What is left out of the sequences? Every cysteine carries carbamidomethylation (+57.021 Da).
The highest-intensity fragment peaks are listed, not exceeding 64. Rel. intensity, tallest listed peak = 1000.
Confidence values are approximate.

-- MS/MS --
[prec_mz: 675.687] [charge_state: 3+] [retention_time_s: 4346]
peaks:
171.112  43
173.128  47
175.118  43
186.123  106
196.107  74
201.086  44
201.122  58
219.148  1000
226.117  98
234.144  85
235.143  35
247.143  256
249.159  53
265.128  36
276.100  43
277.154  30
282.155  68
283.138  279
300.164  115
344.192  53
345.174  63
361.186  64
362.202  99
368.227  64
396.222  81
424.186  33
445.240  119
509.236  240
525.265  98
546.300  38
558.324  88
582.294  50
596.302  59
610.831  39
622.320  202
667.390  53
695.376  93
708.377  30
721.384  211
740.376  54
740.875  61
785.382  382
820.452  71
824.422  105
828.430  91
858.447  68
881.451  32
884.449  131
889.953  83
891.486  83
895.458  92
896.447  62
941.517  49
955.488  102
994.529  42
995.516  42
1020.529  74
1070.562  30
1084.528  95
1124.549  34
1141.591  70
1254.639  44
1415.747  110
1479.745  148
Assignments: 219.148 (a2) | 785.382 (y6) | 283.138 (int. PQG) | 247.143 (b2) | 509.236 (y4) | 721.384 (y6-CH4SO) | 622.320 (y5) | 1479.745 (y13) | 884.449 (y7) | 445.240 (y4-CH4SO) | 300.164 (int. NGK) | 1415.747 (y13-CH4SO) | 186.123 (int. GK) | 824.422 (y15-NH3²⁺) | 955.488 (y8) | 362.202 (y3) | 226.117 (int. PQ) | 525.265 (int. PQGIE) | 1084.528 (y9) | 828.430 (b8) | 558.324 (y5-CH4SO) | 234.144 (y2) | 889.953 (y16²⁺) | 891.486 (y8-CH4SO) | 396.222 (int. PQGI) | 1020.529 (y9-CH4SO) | 820.452 (y7-CH4SO) | 1141.591 (b11) | 361.186 (b3) | 345.174 (y3-NH3) | 896.447 (b16²⁺) | 740.875 (y13²⁺ M+1) | 596.302 (int. PQGIEA) | 740.376 (y13²⁺) | 344.192 (y3-H2O) | 249.159 (int. YI-CO) | 941.517 (b9) | 201.086 (int. EA) | 1254.639 (y11) | 276.100 (int. M[Oxidation]Q) | 171.112 (int. GI) | 546.300 (b5) | 424.186 (int. YIM[Oxidation]) | 277.154 (int. YI) | 708.377 (y13-CH4SO²⁺) | 1070.562 (b10)
Match: FVNGKPQGIEAVYIM[Oxidation]QSK
Certainty: 99%
Competing matches: none
Mods: oxidation on M15
Calculated monoisotopic mass: 2024.0401 Da
Backbone bonds with an ion: 13 of 17
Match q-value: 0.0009

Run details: Protease for the digest: trypsin. The peptides were measured on Q Exactive.